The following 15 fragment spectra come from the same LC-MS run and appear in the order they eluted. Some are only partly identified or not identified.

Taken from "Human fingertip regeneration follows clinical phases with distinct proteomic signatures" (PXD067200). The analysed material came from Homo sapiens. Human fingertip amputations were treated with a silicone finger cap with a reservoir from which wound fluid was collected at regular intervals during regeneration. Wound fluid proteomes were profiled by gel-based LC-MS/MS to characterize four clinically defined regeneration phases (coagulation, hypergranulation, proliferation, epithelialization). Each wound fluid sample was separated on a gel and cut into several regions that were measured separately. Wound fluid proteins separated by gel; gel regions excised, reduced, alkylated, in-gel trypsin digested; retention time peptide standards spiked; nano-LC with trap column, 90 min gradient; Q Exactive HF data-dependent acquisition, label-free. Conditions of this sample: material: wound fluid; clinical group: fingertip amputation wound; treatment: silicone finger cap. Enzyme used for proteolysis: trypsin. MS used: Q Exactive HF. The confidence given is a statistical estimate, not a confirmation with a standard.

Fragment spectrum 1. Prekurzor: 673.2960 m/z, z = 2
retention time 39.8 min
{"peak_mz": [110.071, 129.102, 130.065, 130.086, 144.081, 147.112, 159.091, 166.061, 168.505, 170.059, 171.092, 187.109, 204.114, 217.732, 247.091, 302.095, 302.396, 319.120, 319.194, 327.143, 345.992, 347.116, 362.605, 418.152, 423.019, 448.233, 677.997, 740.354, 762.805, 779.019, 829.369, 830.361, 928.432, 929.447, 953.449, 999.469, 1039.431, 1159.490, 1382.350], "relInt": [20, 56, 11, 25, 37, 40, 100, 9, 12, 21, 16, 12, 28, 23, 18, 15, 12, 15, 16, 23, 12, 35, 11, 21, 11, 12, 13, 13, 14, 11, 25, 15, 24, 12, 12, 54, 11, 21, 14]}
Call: WC[+57.0215]AVS[+27.9949]EHEATK - 85%
Modified residues: carbamidomethylation on C2 and formylation on S5
Molecular formula: C57H84N16O20S
Bond coverage: 7 of 10
Source protein: Serotransferrin (TF, P02787)
Position in protein: 27-37
Species: Homo sapiens
Order not shown by the fragments: S5-H7, A9-T10
Ions assigned:
110.071 imm(H)
129.102 y1-H2O
130.086 y1-NH3
147.112 y1
159.091 imm(W)
319.120 a2
319.194 y3
347.116 b2
418.152 b3
448.233 y4
829.369 y7
928.432 y8
999.469 y9
1159.490 y10

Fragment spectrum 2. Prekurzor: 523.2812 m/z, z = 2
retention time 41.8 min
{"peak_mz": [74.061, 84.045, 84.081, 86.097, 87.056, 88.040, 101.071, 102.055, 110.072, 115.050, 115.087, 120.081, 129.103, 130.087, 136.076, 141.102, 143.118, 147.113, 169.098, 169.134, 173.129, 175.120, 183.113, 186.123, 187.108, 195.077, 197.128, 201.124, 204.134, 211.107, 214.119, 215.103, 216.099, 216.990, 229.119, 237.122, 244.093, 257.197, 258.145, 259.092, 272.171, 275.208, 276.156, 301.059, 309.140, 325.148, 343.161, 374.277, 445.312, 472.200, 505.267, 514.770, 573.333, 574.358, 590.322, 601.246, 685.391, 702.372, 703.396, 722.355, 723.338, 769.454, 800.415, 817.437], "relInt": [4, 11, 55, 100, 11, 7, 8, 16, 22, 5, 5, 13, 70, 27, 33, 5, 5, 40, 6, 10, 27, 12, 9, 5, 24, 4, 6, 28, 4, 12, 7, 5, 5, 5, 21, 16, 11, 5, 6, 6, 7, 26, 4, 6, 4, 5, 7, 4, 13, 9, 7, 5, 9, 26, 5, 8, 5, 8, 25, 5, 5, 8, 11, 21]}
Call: [+27.9949]-SLNEEAVKK - 60% or S[+27.9949]LNEEAVKK - 30%
Source protein: Alpha-2-macroglobulin (A2M, P01023)
Position in protein: 1169-1177
Species: Homo sapiens
Ions assigned (top candidate):
84.045 imm(E-H2O)
84.081 imm(K-NH3)
86.097 imm(L/I)
87.056 imm(N)
88.040 a1
102.055 imm(E)
129.103 y1-H2O
130.087 y1-NH3
147.113 y1
201.124 a2
211.107 b2-H2O
216.099 internal NE-CO
229.119 b2
244.093 internal NE
257.197 y2-H2O
259.092 internal EE
275.208 y2
325.148 b3-H2O
343.161 b3
374.277 y3
445.312 y4
472.200 b4
514.770 precursor-NH3++
574.358 y5
601.246 b5
685.391 y6-H2O
703.396 y6
800.415 y7-NH3
817.437 y7

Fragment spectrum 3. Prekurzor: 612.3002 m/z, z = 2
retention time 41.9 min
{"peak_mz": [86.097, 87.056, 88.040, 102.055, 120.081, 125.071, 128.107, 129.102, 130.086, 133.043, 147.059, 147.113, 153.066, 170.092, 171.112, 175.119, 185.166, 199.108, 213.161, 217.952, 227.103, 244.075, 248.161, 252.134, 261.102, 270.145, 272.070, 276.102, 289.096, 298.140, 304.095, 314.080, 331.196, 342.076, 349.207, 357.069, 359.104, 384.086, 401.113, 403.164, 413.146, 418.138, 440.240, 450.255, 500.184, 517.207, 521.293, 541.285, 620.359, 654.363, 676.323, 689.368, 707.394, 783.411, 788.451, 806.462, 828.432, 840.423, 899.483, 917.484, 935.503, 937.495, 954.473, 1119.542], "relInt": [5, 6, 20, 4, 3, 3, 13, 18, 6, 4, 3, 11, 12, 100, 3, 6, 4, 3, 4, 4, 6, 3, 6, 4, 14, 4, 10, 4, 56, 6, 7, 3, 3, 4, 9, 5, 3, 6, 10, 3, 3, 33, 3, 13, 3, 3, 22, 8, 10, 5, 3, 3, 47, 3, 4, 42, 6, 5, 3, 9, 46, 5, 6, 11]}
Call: [+43.0058]-NMEVSVATTTK - 25%
Ions assigned:
87.056 imm(N)
102.055 imm(E)
129.102 y1-H2O
130.086 y1-NH3
147.113 y1
171.112 internal VA
248.161 y2
261.102 a2
272.070 b2-NH3
289.096 b2
331.196 y3-H2O
349.207 y3
401.113 b3-NH3
418.138 b3
450.255 y4
500.184 b4-NH3
517.207 b4
521.293 y5
620.359 y6
707.394 y7
788.451 y8-H2O
806.462 y8
917.484 y9-H2O
935.503 y9

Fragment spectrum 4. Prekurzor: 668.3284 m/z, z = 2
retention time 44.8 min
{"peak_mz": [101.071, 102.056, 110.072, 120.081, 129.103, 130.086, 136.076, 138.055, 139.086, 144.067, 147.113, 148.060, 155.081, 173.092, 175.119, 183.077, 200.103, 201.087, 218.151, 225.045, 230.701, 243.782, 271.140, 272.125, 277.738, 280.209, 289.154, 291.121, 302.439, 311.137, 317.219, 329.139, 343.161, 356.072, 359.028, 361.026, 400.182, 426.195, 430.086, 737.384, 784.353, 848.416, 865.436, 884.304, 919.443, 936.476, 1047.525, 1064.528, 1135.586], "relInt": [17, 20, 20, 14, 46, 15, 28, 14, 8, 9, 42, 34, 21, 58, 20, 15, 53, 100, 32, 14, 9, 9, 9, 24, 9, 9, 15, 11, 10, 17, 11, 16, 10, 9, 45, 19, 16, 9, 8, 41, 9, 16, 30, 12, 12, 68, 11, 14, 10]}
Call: AEAQAQYS[+27.9949]AAVAK - 85%
Modified residues: formylation on S8
Molecular formula: C57H90N16O21
Bond coverage: 8 of 12
Source protein: Inter-alpha-trypsin inhibitor heavy chain H4 (ITIH4, Q14624)
Position in protein: 99-111
Species: Homo sapiens
Order not shown by the fragments: A1-E2, Y7-A10
Ions assigned:
101.071 imm(Q)
102.056 imm(E)
129.103 y1-H2O
130.086 y1-NH3
136.076 imm(Y)
147.113 y1
173.092 a2
183.077 b2-H2O
200.103 internal AQ
201.087 b2
218.151 y2
271.140 internal AQA
272.125 b3
317.219 y3
400.182 b4
737.384 y7
848.416 y8-NH3
865.436 y8
919.443 y9-NH3
936.476 y9
1047.525 y10-NH3
1064.528 y10
1135.586 y11

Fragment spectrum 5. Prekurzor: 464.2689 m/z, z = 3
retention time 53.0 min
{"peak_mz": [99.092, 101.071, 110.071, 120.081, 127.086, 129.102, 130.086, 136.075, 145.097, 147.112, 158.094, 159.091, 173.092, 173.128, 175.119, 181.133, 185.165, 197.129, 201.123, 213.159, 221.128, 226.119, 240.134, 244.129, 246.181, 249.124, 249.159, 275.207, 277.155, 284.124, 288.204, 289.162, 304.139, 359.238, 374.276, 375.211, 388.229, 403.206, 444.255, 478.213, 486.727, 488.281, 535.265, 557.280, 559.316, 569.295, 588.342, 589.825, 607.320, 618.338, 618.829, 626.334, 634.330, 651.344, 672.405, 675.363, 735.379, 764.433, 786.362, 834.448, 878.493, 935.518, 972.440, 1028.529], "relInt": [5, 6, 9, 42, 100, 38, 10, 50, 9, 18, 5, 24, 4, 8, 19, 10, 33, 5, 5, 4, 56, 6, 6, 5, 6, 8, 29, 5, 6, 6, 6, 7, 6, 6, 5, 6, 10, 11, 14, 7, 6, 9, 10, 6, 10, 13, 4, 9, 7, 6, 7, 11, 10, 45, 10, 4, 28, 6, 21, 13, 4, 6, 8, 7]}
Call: LVDKFLED[+57.0215]VKK - 25% or LVDKFLE[+57.0215]DVKK - 25% or LVDK[+57.0215]FLEDVKK - 10% or LVD[+57.0215]KFLEDVKK - 10%
Ions assigned (top candidate):
120.081 imm(F)
129.102 y1-H2O
130.086 y1-NH3
147.112 y1
185.165 a2
213.159 b2
275.207 y2
374.276 y3
589.825 y9++
675.363 y5
935.518 y7

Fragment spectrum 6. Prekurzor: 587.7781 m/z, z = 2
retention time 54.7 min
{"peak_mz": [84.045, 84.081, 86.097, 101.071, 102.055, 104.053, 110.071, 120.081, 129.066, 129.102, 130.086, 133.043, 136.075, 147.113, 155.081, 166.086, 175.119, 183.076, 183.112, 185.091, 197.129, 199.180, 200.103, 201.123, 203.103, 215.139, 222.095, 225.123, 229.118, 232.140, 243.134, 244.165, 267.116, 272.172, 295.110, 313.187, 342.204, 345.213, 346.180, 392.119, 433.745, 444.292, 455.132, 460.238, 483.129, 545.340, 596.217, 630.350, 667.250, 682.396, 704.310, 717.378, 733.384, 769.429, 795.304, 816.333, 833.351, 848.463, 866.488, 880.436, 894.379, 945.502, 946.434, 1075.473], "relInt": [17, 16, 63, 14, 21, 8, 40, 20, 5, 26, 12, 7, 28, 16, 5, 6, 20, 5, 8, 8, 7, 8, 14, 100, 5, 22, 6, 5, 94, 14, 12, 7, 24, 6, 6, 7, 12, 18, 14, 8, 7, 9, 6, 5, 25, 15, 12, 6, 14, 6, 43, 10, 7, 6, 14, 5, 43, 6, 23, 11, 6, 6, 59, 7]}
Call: VELED[+57.0215]WNGR - 70%
Ions assigned:
84.045 imm(E-H2O)
86.097 imm(L/I)
102.055 imm(E)
175.119 y1
201.123 a2
215.139 internal EL-CO
225.123 internal EL-H2O
229.118 b2
232.140 y2
243.134 internal EL
342.204 b3
346.180 y3
704.310 y5
816.333 y6-NH3
833.351 y6
946.434 y7
1075.473 y8

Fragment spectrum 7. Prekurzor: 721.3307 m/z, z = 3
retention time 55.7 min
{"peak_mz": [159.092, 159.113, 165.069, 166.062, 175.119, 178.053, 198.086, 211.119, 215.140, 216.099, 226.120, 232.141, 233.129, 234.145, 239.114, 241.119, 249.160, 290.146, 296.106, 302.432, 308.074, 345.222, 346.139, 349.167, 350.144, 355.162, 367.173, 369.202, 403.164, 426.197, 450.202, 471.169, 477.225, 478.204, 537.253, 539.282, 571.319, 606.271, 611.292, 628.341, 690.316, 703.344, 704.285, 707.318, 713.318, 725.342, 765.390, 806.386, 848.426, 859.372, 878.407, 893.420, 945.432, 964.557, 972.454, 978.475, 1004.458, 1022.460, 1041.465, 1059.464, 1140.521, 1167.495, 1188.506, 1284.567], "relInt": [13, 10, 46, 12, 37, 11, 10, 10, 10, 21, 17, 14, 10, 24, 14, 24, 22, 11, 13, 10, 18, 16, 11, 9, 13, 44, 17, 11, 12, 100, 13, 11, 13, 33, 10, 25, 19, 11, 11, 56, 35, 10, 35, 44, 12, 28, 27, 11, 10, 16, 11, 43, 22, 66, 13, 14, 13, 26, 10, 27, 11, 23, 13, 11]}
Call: [+26.0157]-VDNALQSGNSQESVTEQDSK - 90%
Modified residues: an acetaldehyde adduct on the N-terminus
Bond coverage: 12 of 19
Order not shown by the fragments: V1-D2, Q6-Q11, S19-K20
Ions assigned:
234.145 y2
241.119 b2
349.167 y3
355.162 b3
426.197 b4
477.225 y4
539.282 b5
606.271 y5
707.318 y6
806.386 y7
893.420 y8
1004.458 y9-H2O
1022.460 y9
1140.521 b11

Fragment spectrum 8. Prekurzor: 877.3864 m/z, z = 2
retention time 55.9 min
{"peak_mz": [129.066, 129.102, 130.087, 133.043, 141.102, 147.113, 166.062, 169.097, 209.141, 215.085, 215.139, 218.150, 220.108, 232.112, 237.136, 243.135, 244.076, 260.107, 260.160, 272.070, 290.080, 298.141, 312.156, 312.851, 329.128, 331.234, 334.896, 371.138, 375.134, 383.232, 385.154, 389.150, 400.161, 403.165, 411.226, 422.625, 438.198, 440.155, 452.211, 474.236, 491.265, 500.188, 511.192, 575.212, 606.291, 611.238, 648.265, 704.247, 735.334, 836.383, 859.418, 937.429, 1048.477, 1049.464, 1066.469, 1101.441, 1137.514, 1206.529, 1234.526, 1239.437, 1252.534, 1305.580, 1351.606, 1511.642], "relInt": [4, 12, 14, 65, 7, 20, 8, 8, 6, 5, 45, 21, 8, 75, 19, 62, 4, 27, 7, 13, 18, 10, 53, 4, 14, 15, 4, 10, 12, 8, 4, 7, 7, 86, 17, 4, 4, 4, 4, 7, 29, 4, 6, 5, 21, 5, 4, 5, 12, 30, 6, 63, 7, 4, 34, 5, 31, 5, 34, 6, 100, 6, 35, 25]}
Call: IEC[+57.0215]VS[+27.9949]AETTEDC[+57.0215]IAK - 90%
Modified residues: carbamidomethylation on C3, formylation on S5 and carbamidomethylation on C12
Molecular formula: C70H116N18O30S2
Bond coverage: 13 of 14
Source protein: Serotransferrin (TF, P02787)
Position in protein: 385-399
Species: Homo sapiens
Order not shown by the fragments: I1-E2
Ions assigned:
129.102 y1-H2O
130.087 y1-NH3
133.043 imm(C(cam))
147.113 y1
215.139 a2
218.150 y2
232.112 internal C[+57.0215]V-CO
243.135 b2
260.107 internal C[+57.0215]V
272.070 internal EC[+57.0215]-H2O
290.080 internal EC[+57.0215]
331.234 y3
371.138 internal EC[+57.0215]V-H2O
375.134 internal C[+57.0215]VS[+27.9949]
385.154 b3-H2O
389.150 internal EC[+57.0215]V
403.165 b3
474.236 y4-NH3
491.265 y4
606.291 y5
735.334 y6
836.383 y7
937.429 y8
1066.469 y9
1137.514 y10
1234.526 y11-H2O
1252.534 y11
1351.606 y12
1511.642 y13

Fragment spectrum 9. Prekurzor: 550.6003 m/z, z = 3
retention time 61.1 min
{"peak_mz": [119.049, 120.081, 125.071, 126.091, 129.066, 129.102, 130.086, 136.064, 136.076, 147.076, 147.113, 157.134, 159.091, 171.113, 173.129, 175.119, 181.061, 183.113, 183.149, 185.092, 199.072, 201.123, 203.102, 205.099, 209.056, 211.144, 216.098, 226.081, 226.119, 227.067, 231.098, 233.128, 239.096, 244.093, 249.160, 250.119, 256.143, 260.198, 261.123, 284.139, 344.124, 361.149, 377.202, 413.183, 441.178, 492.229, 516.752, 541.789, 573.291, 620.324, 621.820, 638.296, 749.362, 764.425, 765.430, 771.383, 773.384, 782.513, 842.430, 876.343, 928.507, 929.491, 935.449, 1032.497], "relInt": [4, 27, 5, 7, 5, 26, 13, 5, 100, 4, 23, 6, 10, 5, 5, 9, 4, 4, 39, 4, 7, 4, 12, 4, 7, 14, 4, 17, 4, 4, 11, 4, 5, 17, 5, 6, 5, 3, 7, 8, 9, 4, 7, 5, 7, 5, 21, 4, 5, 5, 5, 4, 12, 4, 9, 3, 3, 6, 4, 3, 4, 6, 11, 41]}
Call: ENYPLPWEKDTEK via the M+1 peak - 99%
Modified residues: none
Molecular formula: C75H109N17O25
Bond coverage: 10 of 12
Source protein: Phosphatidylinositol-glycan-specific phospholipase D (GPLD1, P80108)
Position in protein: 102-114
Species: Homo sapiens
Order not shown by the fragments: E1-N2, T11-E12
Ions assigned:
129.102 y1-H2O
130.086 y1-NH3
136.076 imm(Y)
147.113 y1
159.091 imm(W)
183.149 internal PL-CO
203.102 internal TE-CO
211.144 internal PL
216.098 a2
226.081 b2-H2O
227.067 b2-NH3
231.098 internal TE
233.128 internal YP-CO
244.093 b2
256.143 internal PW-CO
261.123 internal YP
284.139 internal PW
377.202 y3
413.183 internal PWE
492.229 y4
516.752 y8++
573.291 y9++
620.324 y5
621.820 y10++
749.362 y6
935.449 y7
1032.497 y8

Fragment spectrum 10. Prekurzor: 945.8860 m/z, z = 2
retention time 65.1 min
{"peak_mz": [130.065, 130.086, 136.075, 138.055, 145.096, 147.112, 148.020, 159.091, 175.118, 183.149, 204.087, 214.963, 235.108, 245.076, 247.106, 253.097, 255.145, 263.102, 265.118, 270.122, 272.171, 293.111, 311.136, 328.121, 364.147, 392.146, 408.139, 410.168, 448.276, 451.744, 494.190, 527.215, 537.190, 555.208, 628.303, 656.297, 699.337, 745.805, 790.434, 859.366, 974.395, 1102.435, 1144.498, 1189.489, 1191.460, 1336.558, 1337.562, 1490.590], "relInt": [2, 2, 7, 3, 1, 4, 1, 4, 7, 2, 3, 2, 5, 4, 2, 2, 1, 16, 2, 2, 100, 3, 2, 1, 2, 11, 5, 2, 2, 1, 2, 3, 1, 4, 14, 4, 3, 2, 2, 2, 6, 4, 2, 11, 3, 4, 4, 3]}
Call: FDEYFSQS[+27.9949]C[+57.0215]APGSDPR - 90%
Modified residues: formylation on S8 and carbamidomethylation on C9
Molecular formula: C81H111N21O30S
Bond coverage: 10 of 15
Source protein: Lactotransferrin (LTF, P02788)
Position in protein: 504-519
Species: Homo sapiens
Order not shown by the fragments: F1-D2, S6-Q7, P11-D14
Ions assigned:
136.075 imm(Y)
175.118 y1
235.108 a2
245.076 internal DE
255.145 y2-NH3
263.102 b2
265.118 internal EY-CO
272.171 y2
293.111 internal EY
311.136 internal YF
364.147 a3
392.146 b3
408.139 internal DEY
527.215 a4
537.190 b4-H2O
555.208 b4
628.303 y6
699.337 y7
859.366 y8
974.395 y9
1189.489 y11
1336.558 y12
1337.562 y12 M+1

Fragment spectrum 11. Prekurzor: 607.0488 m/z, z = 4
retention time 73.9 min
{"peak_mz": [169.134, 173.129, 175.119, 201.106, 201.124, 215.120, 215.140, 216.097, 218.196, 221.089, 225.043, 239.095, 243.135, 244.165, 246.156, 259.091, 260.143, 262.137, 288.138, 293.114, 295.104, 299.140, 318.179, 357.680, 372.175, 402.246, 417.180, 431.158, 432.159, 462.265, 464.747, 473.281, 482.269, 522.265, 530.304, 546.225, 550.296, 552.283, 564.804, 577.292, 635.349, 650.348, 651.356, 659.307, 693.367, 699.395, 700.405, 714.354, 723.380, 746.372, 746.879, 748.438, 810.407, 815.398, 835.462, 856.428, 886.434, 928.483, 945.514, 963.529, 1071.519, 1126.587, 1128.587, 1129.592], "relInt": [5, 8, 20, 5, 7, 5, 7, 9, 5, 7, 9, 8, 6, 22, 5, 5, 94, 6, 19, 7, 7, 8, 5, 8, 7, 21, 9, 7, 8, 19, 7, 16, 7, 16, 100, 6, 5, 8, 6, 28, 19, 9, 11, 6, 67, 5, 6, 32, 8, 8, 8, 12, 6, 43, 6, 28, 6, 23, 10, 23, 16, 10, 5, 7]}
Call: [+43.0058]-MLEEIM[+15.9949]KYEASILTHDSSIR - 85%
Modified residues: carbamylation on the N-terminus and oxidation on M6
Molecular formula: C103H169N27O36S2
Bond coverage: 12 of 19
Source protein: Fibrinogen gamma chain (FGG, P02679)
Position in protein: 115-134
Species: Homo sapiens
Order not shown by the fragments: M1-L2, M6-K7, Y8-A10, S11-I12, S17-I19
Ions assigned:
175.119 y1
260.143 a2
288.138 b2
357.680 y6++
372.175 internal LEE
417.180 b3
462.265 y4
464.747 y8++
546.225 b4
552.283 internal IM[+15.9949]KY
564.804 y10++
577.292 y5
659.307 b5
714.354 y6
746.372 y13++
746.879 y13++ M+1
815.398 y7
856.428 b14++
928.483 y8
1128.587 y10
1129.592 y10 M+1

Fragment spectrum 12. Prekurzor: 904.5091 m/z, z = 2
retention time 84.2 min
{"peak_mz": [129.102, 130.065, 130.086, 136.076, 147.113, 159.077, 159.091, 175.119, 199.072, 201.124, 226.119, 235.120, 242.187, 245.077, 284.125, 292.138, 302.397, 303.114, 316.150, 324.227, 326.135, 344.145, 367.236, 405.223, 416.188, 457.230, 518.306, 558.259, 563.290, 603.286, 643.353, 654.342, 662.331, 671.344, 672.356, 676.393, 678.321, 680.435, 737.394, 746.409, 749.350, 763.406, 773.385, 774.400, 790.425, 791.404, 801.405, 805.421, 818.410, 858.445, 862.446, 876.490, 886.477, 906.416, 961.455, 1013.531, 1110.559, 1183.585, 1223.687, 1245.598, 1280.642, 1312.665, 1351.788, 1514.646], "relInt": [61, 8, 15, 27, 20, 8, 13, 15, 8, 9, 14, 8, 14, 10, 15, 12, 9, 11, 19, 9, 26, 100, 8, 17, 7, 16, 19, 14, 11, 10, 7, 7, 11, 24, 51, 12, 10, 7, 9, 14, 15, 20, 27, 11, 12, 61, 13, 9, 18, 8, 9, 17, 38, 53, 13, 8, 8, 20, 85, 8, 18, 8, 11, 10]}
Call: DT[+27.9949]VIKPLLVEPEGLEK - 25% or [+27.9949]-DTVIKPLLVEPEGLEK - 15%
Ions assigned (top candidate):
129.102 y1-H2O
130.086 y1-NH3
147.113 y1
245.077 b2
284.125 internal PEG
316.150 a3
324.227 internal PLL
326.135 b3-H2O
344.145 b3
457.230 b4
654.342 y6-H2O
672.356 y6
676.393 y12++
801.405 y7
1223.687 y11
1351.788 y12

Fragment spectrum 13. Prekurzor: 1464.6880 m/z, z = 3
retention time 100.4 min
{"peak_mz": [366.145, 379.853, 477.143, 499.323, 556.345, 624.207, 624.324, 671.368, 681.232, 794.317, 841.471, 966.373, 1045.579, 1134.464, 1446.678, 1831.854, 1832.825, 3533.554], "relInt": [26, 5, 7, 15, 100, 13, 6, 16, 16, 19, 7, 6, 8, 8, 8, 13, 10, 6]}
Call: SPPEISHGVVAHM[+15.9949]SDSYQYGEEVTYKC[+57.0215]FEGFGIDGPAIAK via the M+3 peak - 50%
Ions assigned:
499.323 y5
556.345 y6
671.368 y7
841.471 y9
1045.579 y11

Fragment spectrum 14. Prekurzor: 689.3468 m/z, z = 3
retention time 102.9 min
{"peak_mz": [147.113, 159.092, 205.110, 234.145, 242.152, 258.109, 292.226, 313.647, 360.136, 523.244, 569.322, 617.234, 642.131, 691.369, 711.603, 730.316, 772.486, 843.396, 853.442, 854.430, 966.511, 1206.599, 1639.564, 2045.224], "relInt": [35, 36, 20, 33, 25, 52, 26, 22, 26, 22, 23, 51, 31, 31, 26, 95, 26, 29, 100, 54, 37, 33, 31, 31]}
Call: [+43.0058]-NMAEQIIQEIYSQIQSK - 85%
Modified residues: carbamylation on the N-terminus
Molecular formula: C88H144N24O31S
Bond coverage: 8 of 16
Source protein: Transketolase (TKT, P29401)
Position in protein: 265-281
Species: Homo sapiens
Order not shown by the fragments: N1-A3, E4-Q5, Q8-E9, Y11-Q15
Ions assigned:
147.113 y1
234.145 y2
242.152 internal QI
258.109 internal EQ
360.136 b3
617.234 b5
730.316 b6
843.396 b7
853.442 y7
966.511 y8
1206.599 y10-NH3

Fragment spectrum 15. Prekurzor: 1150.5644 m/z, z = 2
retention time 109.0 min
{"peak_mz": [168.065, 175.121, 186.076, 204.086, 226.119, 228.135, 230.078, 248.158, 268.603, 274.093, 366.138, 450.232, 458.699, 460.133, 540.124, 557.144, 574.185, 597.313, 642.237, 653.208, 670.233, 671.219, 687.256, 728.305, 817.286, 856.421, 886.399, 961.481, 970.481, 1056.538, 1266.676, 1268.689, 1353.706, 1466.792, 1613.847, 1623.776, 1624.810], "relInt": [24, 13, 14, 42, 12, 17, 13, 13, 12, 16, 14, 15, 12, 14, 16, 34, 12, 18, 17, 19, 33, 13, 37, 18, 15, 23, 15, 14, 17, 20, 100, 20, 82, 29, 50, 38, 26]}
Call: NDN[+0.9840]DNIFLSPLSISTAFAMTK - 90%
Modified residues: deamidation on N3
Molecular formula: C101H158N24O35S
Bond coverage: 12 of 20
Source protein: Antithrombin-III (SERPINC1, P01008)
Position in protein: 103-123
Species: Homo sapiens
Order not shown by the fragments: N1-D2, N3-D4, P10-L11, S12-I13, S14-A16, A18-M19, T20-K21
Ions assigned:
228.135 internal NI
230.078 b2
248.158 y2
450.232 y4
460.133 b4
557.144 b5-NH3
574.185 b5
597.313 y5
670.233 b6-NH3
687.256 b6
817.286 b7-NH3
856.421 y8
1056.538 y10
1266.676 y12
1353.706 y13
1466.792 y14
1613.847 y15